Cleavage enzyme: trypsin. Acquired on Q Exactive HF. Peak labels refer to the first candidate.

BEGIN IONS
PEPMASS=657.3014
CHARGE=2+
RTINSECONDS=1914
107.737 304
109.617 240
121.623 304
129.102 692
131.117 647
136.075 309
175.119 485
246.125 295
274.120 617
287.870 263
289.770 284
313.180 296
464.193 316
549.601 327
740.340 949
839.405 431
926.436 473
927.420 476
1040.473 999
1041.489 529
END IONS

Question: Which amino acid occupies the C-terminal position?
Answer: Arginine (R).

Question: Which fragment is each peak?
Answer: 1040.473 y8, 740.340 y5, 274.120 b2, 175.119 y1, 926.436 y7, 839.405 y6, 464.193 y3, 136.075 Imm-Y, 246.125 a2

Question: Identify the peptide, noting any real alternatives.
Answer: LC[+57.0215]NSVYIC[+57.0215]ER (prob. 99%)

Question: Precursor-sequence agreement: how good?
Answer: Taking 657.3025 as the calculated m/z, the error equals -1.6 ppm.

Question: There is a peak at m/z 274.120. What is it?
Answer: The ion at m/z 274.120 is b2, corresponding to the first 2 residues (LC), charge 1+.

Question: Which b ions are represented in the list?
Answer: b2.